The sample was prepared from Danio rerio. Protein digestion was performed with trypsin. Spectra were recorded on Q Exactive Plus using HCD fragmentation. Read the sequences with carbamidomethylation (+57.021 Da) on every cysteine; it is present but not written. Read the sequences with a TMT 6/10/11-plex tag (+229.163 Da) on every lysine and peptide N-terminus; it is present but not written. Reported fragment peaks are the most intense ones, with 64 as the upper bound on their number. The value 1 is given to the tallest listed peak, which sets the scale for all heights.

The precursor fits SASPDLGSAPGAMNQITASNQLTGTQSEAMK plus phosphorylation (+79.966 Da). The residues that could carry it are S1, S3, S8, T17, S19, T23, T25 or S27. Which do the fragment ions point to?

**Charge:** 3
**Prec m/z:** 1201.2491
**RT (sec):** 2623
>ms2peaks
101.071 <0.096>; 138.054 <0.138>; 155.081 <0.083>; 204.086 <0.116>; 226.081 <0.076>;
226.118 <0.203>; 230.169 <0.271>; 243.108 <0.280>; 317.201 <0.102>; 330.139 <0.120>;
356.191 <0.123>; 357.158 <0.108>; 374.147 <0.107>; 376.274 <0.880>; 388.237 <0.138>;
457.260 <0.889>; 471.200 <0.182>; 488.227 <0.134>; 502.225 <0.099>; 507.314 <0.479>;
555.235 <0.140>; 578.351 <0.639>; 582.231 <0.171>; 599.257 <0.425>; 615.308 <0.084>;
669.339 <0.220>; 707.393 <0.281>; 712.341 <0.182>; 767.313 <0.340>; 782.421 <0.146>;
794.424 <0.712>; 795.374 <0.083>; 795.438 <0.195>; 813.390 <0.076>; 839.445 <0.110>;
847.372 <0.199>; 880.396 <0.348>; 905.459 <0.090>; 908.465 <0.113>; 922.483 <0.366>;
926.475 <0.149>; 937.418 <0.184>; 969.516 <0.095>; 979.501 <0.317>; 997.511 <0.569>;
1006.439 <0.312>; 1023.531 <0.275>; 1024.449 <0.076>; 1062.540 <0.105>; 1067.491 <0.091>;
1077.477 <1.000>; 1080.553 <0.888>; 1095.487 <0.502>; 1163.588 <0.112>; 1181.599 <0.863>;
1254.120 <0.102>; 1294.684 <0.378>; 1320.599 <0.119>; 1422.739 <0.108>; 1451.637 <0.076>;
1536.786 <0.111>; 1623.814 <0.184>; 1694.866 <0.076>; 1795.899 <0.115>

Take b1+ at 317.201 and b2+ at 388.237: this evidence fits S3 and not S1. Checked against b5+ at 767.313, b6+ at 880.396 and b7+ at 937.418: S3 fits, no fit for S8. Checked against b5+ at 767.313, b6+ at 880.396 and b9+ at 1095.487: S3 fits, no fit for T17. Assigned site S3: SAS(ph)PDLGSAPGAMNQITASNQLTGTQSEAMK.

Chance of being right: 0.99
Fragment ions:
- immonium Q, 101.071
- int. PG, 155.081
- int. APG, 226.118
- cleaved tag, 230.169
- int. NQ, 243.108
- b1+, 317.201
- int. SNQ, 330.139
- int. NQI, 356.191
- int. PGAM, 357.158
- int. MNQ, 374.147
- y1+, 376.274
- b2+, 388.237
- b3-H3PO4+, 457.260
- int. PGAMN, 471.200
- y2+, 507.314
- b3+, 555.235
- y3+, 578.351
- int. PGAMNQ, 599.257
- b5-H3PO4+, 669.339
- y4+, 707.393
- b5+, 767.313
- b6-H3PO4+, 782.421
- y5+, 794.424
- b7-H3PO4+, 839.445
- b6+, 880.396
- y6-NH3+, 905.459
- y6+, 922.483
- b8-H3PO4+, 926.475
- b7+, 937.418
- b9-H3PO4+, 997.511
- b8-H2O+, 1006.439
- y7+, 1023.531
- b8+, 1024.449
- y8-H2O+, 1062.540
- a9+, 1067.491
- b9-H2O+, 1077.477
- y8+, 1080.553
- b9+, 1095.487
- y9-H2O+, 1163.588
- y9+, 1181.599
- y22++, 1254.120
- y10+, 1294.684
- b12+, 1320.599
- y11+, 1422.739
- b13+, 1451.637
- y12+, 1536.786
- y13+, 1623.814
- y15+, 1795.899